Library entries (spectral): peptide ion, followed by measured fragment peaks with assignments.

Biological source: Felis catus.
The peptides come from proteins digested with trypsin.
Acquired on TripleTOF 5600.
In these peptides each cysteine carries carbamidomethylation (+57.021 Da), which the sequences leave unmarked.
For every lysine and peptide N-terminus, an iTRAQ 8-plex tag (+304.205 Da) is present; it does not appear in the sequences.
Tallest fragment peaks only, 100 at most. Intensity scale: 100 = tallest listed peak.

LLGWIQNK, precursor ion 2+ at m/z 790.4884
#1 [1580.978,100]
#2 [418.290,85] <b1>
#3 [1275.788,43]
#4 [531.377,29] <b2>
#5 [201.184,29]
#6 [451.314,29] <y1>
#7 [305.210,29] <intact tag>
#8 [1049.595,27] <y6>
#9 [1275.749,26]
#10 [1580.914,25]
#11 [1275.728,24]
#12 [219.196,23]
#13 [205.192,22]
#14 [145.105,22]
#15 [203.185,20]
#16 [159.093,19] <imm(W)>
#17 [887.564,19] <b5>
#18 [774.467,19] <b4>
#19 [1162.693,16] <y7>
#20 [588.401,15] <b3>
#21 [1275.696,14]
#22 [221.196,14]
#23 [136.076,14]
#24 [147.109,13]
#25 [143.107,12]
#26 [223.202,12]
#27 [746.477,12] <a4>
#28 [774.499,12]
#29 [141.093,12]
#30 [588.385,12]
#31 [129.103,11]
#32 [1049.636,11]
#33 [110.073,11]
#34 [565.348,11]
#35 [693.430,11]
#36 [806.499,11] <y4>
#37 [693.412,10] <y3>
#38 [149.117,10]
#39 [746.494,10]
#40 [1163.673,10]
#41 [1162.653,9]
#42 [1162.734,9]
#43 [304.228,9]
#44 [847.465,9]
#45 [175.118,9]
#46 [565.370,9] <y2>
#47 [390.296,8] <a1>
#48 [139.087,8]
#49 [1146.660,8]
#50 [1277.803,8]
#51 [1015.595,8]
#52 [130.066,7]
#53 [221.130,7]
#54 [1432.862,7]
#55 [1561.927,7]
#56 [661.380,7]
#57 [580.351,7]
#58 [343.230,7]
#59 [163.107,6]
#60 [388.286,6]
#61 [1049.549,6]
#62 [503.398,6]
#63 [419.274,6]
#64 [1361.769,6]
#65 [834.529,6]
#66 [1129.686,6] <b7>
#67 [315.178,6]
#68 [992.576,6] <y5>
#69 [1050.625,6]
#70 [1277.677,5]
#71 [1162.622,5]
#72 [1437.845,5]
#73 [1362.745,5]
#74 [259.098,5]
#75 [147.117,5]
#76 [465.337,5]
#77 [532.349,5]
#78 [887.534,5]
#79 [157.098,5]
#80 [451.340,5]
#81 [357.182,5]
#82 [1276.827,5]
#83 [571.284,5]
#84 [1164.625,5]
#85 [1130.656,5]
#86 [443.212,5]
#87 [677.401,5]
#88 [1275.852,5]
#89 [1359.786,5]
#90 [1437.909,5]
#91 [1415.705,5]
#92 [924.465,4]
#93 [482.236,4]
#94 [1416.841,4]
#95 [556.304,4]
#96 [419.248,4]
#97 [1357.798,4]
#98 [358.152,4]
#99 [323.221,4]
#100 [675.422,4]
ID confidence: very high, 99%